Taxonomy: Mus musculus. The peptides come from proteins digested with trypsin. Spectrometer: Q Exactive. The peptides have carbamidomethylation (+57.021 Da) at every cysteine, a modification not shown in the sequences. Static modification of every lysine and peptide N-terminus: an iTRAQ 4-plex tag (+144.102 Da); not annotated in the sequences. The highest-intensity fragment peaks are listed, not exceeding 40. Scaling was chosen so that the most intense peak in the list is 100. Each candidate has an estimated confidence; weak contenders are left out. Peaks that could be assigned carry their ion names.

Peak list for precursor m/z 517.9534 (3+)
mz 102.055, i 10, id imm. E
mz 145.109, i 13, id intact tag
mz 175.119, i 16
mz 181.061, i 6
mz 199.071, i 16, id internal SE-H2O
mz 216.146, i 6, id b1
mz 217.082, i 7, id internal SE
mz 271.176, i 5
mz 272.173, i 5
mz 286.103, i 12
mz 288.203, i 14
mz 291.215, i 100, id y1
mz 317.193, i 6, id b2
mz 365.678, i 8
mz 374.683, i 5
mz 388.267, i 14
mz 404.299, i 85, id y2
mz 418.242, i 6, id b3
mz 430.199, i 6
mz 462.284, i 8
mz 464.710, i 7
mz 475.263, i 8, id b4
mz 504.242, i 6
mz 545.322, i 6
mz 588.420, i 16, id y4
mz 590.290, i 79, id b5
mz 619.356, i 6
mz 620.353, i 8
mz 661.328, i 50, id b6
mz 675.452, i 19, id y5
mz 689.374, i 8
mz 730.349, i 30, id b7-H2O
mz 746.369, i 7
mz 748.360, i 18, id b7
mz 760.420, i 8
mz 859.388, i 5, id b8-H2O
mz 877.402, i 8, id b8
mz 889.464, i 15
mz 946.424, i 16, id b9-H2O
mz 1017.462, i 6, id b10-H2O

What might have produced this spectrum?
1. ATTGDASESALLK [very strong]

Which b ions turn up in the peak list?
b1, b2, b3, b4, b5, b6, b7 and b8.

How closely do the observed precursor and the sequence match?
The calculated value is m/z 517.9538, and the resulting error is -0.8 ppm.

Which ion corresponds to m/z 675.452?
mz=675.452; ion=y5; description=the last 5 residues (SALLK), charge 1+